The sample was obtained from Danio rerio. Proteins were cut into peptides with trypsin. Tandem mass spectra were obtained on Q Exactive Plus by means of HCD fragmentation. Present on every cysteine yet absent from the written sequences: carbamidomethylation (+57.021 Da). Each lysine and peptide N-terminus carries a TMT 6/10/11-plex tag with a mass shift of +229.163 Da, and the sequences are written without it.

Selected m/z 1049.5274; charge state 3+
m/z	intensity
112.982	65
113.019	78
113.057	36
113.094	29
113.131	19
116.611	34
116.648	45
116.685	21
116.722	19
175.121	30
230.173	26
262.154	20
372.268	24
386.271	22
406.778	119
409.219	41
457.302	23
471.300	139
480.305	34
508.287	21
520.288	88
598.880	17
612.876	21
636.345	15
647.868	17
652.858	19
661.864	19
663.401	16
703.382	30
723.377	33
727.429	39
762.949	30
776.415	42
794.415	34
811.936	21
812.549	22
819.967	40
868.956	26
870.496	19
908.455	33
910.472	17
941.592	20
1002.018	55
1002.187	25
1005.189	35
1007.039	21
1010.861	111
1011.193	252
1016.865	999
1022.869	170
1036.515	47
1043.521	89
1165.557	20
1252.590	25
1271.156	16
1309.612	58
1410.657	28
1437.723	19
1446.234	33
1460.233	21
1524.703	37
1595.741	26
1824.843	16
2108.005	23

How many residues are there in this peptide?
It has 24 residues.

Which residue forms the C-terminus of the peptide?
Arginine, R.

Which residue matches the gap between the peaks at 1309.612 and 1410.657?
Gap: 101.045 | Match: threonine (T) | Residue mass: 101.048

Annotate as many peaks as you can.
y1 175.121, y2 262.154, b2^2 372.268, b1 386.271, b3-H3PO4^2 406.778, y3 409.219, b4-H3PO4^2 471.300, y4 508.287, b4^2 520.288, b7-H3PO4^2 612.876, y5 636.345, b7-H2O^2 652.858, b7^2 661.864, b8-H3PO4^2 663.401, b8-H2O^2 703.382, y6 723.377, b9-H3PO4^2 727.429, b10-H3PO4^2 762.949, b9^2 776.415, y7 794.415, b10^2 811.936, b3-H3PO4 812.549, b11-H3PO4^2 819.967, b11^2 868.956, b12-H3PO4^2 870.496, y8 908.455, b12-H2O^2 910.472, b4-H3PO4 941.592, b15-H3PO4^2 1007.039, p-H3PO4^3 1016.865, y9 1036.515, p-H2O^3 1043.521, y10 1165.557, y11 1252.590, b20-H3PO4^2 1271.156, y12 1309.612, y13 1410.657, y14 1524.703, y15 1595.741, y17 1824.843, y20 2108.005

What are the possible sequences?
RKS(+79.97)EPSVTQANTGSEQNASQVFSR
Match probability: 99%
Other possibilities: none

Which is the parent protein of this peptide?
Uncharacterized protein sorbs2a isoform X1 (sorbs2a, A0AC58JH84), residues 727 to 750.

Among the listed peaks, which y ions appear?
y1, y2, y3, y4, y5, y6, y7, y8, y9, y10, y11, y12, y13, y14, y15, y17 and y20.